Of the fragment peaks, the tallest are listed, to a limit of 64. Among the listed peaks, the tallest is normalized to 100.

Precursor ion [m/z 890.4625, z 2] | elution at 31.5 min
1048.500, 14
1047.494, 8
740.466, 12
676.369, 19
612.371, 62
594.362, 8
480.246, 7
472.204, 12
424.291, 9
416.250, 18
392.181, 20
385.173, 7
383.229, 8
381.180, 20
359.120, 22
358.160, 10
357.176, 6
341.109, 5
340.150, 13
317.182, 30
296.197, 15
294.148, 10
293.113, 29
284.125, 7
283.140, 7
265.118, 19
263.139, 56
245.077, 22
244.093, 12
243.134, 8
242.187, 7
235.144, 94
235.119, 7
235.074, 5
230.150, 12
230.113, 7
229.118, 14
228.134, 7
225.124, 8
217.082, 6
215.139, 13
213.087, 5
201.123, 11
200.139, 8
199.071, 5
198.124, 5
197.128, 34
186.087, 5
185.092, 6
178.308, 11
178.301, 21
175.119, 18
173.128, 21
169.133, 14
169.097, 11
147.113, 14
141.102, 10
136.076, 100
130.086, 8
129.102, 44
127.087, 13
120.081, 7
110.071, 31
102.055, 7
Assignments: 147.113 -> y1; 294.148 -> y2; 381.180 -> y3; 480.246 -> y4; 676.369 -> y6; 263.139 -> b2; 392.181 -> b3; 129.102 -> y1-H2O; 130.086 -> y1-NH3; 230.150 -> y2-CH4SO; 317.182 -> y3-CH4SO; 416.250 -> y4-CH4SO; 612.371 -> y6-CH4SO; 740.466 -> y7-CH4SO; 235.144 -> a2; 296.197 -> int. PVV; 340.150 -> int. ELD-H2O; 341.109 -> int. DEN-H2O; 357.176 -> int. ENL; 358.160 -> int. ELD; 359.120 -> int. DEN; 383.229 -> int. PVVS; 424.291 -> int. KPVV; 472.204 -> int. LDEN; 102.055 -> imm. E; 136.076 -> imm. Y
Leading candidate: VYELDENLKPVVSM(ox)K
ID confidence: near certain
Competing matches: none close
Modifications: oxidation on M14
Chemical formula: C79H130N18O26S
Calculated mass: 1778.9124 Da
Precursor error: -1.1 ppm
Backbone bonds with an ion: 7 of 14
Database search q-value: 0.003
Protein match: Phosphoglycerate mutase (O3P69_017993, A0AAW0TIS7)

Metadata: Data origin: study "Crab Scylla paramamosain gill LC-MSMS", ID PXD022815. Sample organism: Scylla paramamosain. The digestion used trypsin. Which instrument and fragmentation? Orbitrap Fusion Lumos and HCD.